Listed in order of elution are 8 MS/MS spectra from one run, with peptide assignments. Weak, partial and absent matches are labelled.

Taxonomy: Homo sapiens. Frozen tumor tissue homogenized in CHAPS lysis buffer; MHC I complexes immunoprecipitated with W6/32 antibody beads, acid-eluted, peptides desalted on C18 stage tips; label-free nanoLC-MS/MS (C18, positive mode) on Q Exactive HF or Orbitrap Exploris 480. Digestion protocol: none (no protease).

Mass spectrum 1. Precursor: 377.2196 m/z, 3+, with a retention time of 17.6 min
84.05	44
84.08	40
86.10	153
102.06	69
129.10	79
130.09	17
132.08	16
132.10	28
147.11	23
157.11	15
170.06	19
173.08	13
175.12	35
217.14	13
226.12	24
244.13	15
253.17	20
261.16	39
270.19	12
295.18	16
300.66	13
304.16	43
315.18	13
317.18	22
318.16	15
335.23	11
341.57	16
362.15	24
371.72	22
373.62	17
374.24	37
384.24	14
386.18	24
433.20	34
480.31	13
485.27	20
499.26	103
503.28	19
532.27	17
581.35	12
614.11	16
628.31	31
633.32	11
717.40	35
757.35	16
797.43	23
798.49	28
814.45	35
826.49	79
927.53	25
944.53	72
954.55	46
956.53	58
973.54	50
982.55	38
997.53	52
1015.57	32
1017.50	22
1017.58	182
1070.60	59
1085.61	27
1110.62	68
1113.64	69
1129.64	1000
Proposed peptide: RRLATVEER
Estimated probability: 0.99
Modified residues: none | Mass error: +0.5 ppm | Species: Homo sapiens
Assigned peaks: y1 = 175.12, y2 = 304.16, y3 = 433.20, y4 = 532.27, y5 = 633.32, y8 = 973.54, b2²⁺ = 157.11, b7 = 826.49, b4-NH3 = 480.31, b5-NH3 = 581.35, a7 = 798.49, p = 1129.64, imm. E-H2O = 84.05, imm. L/I = 86.10, imm. E = 102.06
Likely also present: IRNDEELNK, charge 3, m/z 377.53; its peaks: y1 = 147.11, y2 = 261.16, b2 = 270.19, y3 = 374.24, b3 = 384.24, b4 = 499.26, y4 = 503.28, b5 = 628.31, b6 = 757.35, y8 = 1017.50

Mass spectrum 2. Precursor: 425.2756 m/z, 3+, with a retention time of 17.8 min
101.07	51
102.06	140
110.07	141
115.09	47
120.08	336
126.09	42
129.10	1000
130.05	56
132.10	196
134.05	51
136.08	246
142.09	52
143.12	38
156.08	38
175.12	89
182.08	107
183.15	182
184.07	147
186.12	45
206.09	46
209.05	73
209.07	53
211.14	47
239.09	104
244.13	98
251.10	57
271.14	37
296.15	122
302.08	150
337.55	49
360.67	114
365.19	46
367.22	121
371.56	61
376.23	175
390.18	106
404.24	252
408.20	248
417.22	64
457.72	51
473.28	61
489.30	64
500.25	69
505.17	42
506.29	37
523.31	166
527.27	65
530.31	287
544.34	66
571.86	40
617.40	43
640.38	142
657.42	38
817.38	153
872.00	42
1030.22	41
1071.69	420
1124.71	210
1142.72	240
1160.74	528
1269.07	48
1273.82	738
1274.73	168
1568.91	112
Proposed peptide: KRMKIKTGKAL
Estimated probability: 0.90
Modified residues: none | Mass error: -1.1 ppm | Species: Homo sapiens
Assigned peaks: y1 = 132.10, y5 = 489.30, y6 = 617.40, b4 = 544.34, b5 = 657.42, b9 = 1071.69, b10 = 1142.72, b10²⁺ = 571.86, b10-H2O = 1124.71, p = 1273.82

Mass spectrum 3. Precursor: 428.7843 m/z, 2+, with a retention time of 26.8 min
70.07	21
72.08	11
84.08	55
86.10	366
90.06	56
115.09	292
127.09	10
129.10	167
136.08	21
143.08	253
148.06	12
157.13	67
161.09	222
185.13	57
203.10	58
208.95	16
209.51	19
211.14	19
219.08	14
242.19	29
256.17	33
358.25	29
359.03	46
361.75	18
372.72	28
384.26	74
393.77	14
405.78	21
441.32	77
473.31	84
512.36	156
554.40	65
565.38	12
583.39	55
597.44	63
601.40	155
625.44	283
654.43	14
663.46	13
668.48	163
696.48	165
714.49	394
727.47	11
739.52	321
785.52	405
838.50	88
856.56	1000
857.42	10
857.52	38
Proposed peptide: AALKKALAA
Estimated probability: 0.99
Modified residues: none | Mass error: -0.2 ppm
Assigned peaks: y1 = 90.06, y2 = 161.09, y5 = 473.31, y6 = 601.40, y7 = 714.49, y8 = 785.52, b2 = 143.08, b3 = 256.17, b4 = 384.26, b5 = 512.36, b6 = 583.39, b7 = 696.48, b6-H2O = 565.38, a2 = 115.09, a7 = 668.48, p = 856.56, internal AL-CO = 157.13, internal AL = 185.13, internal LK = 242.19, internal ALKK = 441.32, imm. K-NH3 = 84.08, imm. L/I = 86.10

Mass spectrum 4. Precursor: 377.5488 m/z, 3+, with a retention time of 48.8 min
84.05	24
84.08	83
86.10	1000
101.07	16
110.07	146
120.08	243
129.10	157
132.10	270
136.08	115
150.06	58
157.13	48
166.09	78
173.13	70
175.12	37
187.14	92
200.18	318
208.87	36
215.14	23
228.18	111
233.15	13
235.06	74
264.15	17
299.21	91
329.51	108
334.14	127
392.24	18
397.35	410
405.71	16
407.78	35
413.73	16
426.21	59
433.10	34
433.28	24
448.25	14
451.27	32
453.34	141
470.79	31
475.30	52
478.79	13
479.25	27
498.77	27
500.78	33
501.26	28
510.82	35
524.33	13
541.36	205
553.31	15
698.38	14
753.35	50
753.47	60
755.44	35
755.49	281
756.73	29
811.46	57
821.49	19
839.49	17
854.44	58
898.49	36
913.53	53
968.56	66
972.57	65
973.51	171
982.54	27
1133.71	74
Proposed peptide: HRFKELSTL
Estimated probability: 0.99
Modified residues: none | Mass error: +0.2 ppm | Species: Homo sapiens
Assigned peaks: y1 = 132.10, y2 = 233.15, b5 = 698.38, b6 = 811.46, b7 = 898.49, y2-H2O = 215.14, imm. E-H2O = 84.05, imm. K-NH3 = 84.08, imm. L/I = 86.10, imm. H = 110.07, imm. F = 120.08

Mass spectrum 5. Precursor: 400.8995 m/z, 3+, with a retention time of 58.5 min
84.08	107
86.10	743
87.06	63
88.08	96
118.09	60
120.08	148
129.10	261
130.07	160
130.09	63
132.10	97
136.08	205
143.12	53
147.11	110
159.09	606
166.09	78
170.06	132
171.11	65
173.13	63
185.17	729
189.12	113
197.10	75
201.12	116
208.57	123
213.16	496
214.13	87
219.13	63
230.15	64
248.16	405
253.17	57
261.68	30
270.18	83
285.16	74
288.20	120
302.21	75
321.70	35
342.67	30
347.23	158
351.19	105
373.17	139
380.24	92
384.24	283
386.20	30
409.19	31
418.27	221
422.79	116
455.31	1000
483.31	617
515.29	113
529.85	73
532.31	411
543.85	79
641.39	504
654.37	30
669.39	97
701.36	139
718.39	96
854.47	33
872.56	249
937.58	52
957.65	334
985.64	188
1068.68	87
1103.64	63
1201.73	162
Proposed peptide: GRIGVWNAVTK
Estimated probability: 0.99
Modified residues: none | Mass error: -0.7 ppm | Species: Homo sapiens
Assigned peaks: y1 = 147.11, y2 = 248.16, y3 = 347.23, y4 = 418.27, y5 = 532.31, y6 = 718.39, b2 = 214.13, b4 = 384.24, b5 = 483.31, b6 = 669.39, b8 = 854.47, y1-H2O = 129.10, y1-NH3 = 130.09, y2-H2O = 230.15, y4-NH3²⁺ = 201.12, y5-NH3 = 515.29, y6-NH3 = 701.36, y6-NH3²⁺ = 351.19, b2-NH3 = 197.10, a5 = 455.31, a6 = 641.39, internal IGV = 270.18, internal NAV = 285.16, internal NAVT = 386.20, imm. K-NH3 = 84.08, imm. L/I = 86.10, imm. N = 87.06, imm. W = 159.09

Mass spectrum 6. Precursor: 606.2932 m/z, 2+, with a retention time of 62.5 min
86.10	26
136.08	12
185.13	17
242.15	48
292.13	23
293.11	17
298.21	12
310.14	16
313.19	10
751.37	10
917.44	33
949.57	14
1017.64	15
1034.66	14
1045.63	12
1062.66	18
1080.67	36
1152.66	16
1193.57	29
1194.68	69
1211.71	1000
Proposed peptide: YRHFFGHTF
Estimated probability: 0.60
Other candidates: another sequence or form (confidence 0.40)
Assigned peaks: b5 = 751.37, imm. Y = 136.08

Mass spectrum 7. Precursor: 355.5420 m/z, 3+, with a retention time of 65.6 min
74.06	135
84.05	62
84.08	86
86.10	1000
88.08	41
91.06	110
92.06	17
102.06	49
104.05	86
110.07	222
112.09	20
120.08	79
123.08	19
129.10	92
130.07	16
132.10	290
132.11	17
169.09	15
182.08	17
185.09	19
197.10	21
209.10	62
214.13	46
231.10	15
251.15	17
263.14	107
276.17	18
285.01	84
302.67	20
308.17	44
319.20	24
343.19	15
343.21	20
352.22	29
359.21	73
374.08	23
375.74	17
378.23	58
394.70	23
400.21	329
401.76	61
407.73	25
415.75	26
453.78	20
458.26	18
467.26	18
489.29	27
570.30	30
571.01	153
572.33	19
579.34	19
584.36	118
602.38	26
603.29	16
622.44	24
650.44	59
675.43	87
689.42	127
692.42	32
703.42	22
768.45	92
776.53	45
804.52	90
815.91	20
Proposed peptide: GRFKLTETL
Estimated probability: 0.98
Modified residues: none | Mass error: +1.5 ppm | Species: Homo sapiens
Assigned peaks: y1 = 132.10, b2 = 214.13, b4 = 489.29, b5 = 602.38, b6 = 703.42, b6²⁺ = 352.22, b8²⁺ = 467.26, b2-NH3 = 197.10, b3-H2O = 343.19, b5-H2O = 584.36, b6-H2O²⁺ = 343.21, b7-H2O²⁺ = 407.73, b8-H2O²⁺ = 458.26, a6 = 675.43, imm. T = 74.06, imm. E-H2O = 84.05, imm. K-NH3 = 84.08, imm. L/I = 86.10, imm. E = 102.06, imm. R-NH3 = 112.09, imm. F = 120.08

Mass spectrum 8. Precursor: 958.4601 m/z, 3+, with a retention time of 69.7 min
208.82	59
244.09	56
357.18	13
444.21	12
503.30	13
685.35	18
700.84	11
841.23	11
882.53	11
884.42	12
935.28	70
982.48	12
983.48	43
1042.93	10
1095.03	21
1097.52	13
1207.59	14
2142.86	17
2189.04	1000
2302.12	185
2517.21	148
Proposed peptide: FYARFFSHFCHDQKM[Oxidation]VKHREPF
Estimated probability: 0.40
Other candidates: IQDSDDVYGLITFFPMENQKIESSP (confidence 0.20); another sequence or form (confidence 0.40)
Another sequence also explains some of the peaks.
Assigned peaks (first sequence): b5 = 685.35, b17 = 2189.04, b17²⁺ = 1095.03, internal DQ = 244.09